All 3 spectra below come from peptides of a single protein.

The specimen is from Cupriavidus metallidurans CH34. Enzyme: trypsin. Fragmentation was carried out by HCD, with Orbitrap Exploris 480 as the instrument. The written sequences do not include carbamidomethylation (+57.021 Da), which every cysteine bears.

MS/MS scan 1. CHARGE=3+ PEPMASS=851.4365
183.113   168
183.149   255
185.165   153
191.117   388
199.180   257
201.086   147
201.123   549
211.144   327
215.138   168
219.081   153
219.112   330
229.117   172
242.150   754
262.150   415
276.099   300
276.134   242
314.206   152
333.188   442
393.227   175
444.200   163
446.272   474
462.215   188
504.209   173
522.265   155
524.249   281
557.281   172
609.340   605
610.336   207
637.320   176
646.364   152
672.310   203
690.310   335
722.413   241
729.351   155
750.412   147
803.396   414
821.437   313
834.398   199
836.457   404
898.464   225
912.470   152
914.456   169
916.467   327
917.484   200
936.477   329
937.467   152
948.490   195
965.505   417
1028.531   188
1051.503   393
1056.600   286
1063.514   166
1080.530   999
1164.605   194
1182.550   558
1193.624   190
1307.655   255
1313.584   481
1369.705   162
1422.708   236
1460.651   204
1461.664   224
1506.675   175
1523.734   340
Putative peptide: AM[Oxidation]GLDSVLIITDNLDENLYLASR (0.99)
Assigned peaks:
- 1080.530: y9
- 609.340: y5
- 201.123: internal-LD-CO
- 446.272: y4
- 333.188: y3
- 965.505: y8
- 262.150: y2
- 803.396: b8
- 836.457: y7
- 1523.734: y13
- 690.310: b7
- 916.467: b9
- 276.099: b3
- 1307.655: y11
- 722.413: y6
- 1422.708: y12
- 898.464: b9-H2O
- 672.310: b7-H2O
- 948.490: y8-NH3
- 1193.624: y10
- 504.209: b5
- 229.117: internal-LD
- 215.138: internal-IT
- 1063.514: y9-NH3
- 219.081: b2

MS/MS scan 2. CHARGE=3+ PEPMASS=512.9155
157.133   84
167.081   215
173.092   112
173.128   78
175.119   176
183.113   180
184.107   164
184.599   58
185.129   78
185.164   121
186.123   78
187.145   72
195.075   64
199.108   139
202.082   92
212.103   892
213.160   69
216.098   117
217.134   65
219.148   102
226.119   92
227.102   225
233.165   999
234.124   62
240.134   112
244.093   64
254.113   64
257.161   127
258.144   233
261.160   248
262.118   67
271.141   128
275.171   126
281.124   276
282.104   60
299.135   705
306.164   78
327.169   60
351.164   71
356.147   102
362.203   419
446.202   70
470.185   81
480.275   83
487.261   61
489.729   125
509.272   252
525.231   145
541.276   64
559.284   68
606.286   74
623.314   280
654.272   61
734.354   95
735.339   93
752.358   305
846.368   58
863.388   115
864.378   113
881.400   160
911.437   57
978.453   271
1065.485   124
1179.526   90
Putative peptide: IFPNSPEENFSQK (0.99)
Assigned peaks:
- 233.165: a2
- 212.103: internal-PN
- 299.135: internal-PNS
- 362.203: y3
- 752.358: y6
- 623.314: y5
- 281.124: internal-PNS-H2O
- 978.453: y8
- 509.272: y4
- 261.160: b2
- 258.144: y2-NH3
- 227.102: internal-PE
- 184.107: internal-PN-CO
- 881.400: y7
- 525.231: internal-PNSPE
- 199.108: internal-PE-CO
- 257.161: y2-H2O
- 275.171: y2
- 489.729: y8++
- 1065.485: y9
- 216.098: internal-SQ
- 863.388: y7-H2O
- 864.378: y7-NH3
- 173.092: y3-NH3++
- 356.147: internal-PEE
- 734.354: y6-H2O
- 202.082: internal-NS
- 1179.526: y10
- 470.185: internal-PEEN
- 606.286: y5-NH3
- 446.202: internal-FPNS
- 559.284: b5
- 262.118: internal-NF
- 244.093: internal-EN
- 541.276: b5-H2O
- 234.124: internal-NF-CO
- 654.272: internal-PNSPEE

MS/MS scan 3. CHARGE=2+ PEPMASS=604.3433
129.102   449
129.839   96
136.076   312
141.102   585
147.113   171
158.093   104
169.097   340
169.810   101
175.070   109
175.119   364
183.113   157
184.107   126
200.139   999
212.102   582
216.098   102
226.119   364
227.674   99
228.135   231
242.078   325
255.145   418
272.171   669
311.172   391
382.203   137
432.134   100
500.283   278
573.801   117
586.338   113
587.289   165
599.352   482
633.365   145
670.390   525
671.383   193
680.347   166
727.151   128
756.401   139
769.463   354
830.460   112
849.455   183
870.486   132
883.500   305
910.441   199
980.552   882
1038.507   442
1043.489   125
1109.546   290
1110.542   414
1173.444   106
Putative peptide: NLPNVAVVEPR (0.99)
Assigned peaks:
- 200.139: a2
- 980.552: y9
- 272.171: y2
- 212.102: internal-PN
- 670.390: y6
- 599.352: y5
- 255.145: y2-NH3
- 311.172: internal-PNV
- 175.119: y1
- 769.463: y7
- 883.500: y8
- 500.283: y4
- 228.135: b2
- 184.107: internal-PN-CO
- 158.093: y1-NH3

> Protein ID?
Large ribosomal subunit protein uL4 (rplD, Q1LI38).

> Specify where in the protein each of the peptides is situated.
IFPNSPEENFSQK (88-100), AMGLDSVLIITDNLDENLYLASR (145-167), NLPNVAVVEPR (168-178).

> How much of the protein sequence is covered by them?
23% (47 of 206 residues).